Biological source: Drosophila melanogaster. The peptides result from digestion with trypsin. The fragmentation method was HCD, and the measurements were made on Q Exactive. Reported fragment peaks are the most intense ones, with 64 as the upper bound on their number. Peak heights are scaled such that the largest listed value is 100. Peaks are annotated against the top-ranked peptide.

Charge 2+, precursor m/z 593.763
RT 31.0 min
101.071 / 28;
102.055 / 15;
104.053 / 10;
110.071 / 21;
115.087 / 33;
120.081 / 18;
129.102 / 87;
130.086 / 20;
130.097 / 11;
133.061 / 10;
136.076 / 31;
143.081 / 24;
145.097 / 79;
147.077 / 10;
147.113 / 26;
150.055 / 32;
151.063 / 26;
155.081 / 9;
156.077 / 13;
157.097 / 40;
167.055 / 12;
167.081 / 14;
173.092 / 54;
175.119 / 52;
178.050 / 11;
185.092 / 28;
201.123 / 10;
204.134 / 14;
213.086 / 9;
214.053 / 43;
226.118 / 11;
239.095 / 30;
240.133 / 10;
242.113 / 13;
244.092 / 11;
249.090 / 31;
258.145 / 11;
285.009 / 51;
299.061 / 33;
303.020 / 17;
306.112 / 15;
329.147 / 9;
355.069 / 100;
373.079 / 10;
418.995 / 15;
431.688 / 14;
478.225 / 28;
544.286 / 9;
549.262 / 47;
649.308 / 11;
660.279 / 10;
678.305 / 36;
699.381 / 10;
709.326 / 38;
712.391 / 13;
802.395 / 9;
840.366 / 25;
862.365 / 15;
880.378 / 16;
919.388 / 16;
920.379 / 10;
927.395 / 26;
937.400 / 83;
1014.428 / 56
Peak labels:
immonium M	104.053
immonium F	120.081
a2	145.097
b2-H2O	155.081
b2	173.092
y1	175.119
b3-H2O	242.113
internal SSM	306.112
b4-H2O	329.147
y6	709.326
y7	840.366
y8	927.395
y9	1014.428
Peptide: TASSMDSNFAR
Conf.: 99%
Could also be: -
Molecular formula: C47H75N15O19S
Calculated monoisotopic mass: 1185.5084 Da
Explained intensity: 25%
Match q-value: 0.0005
Source protein: Cwc25 (Cwc25, Q9VQF5)
Observed mass: 1185.511 Da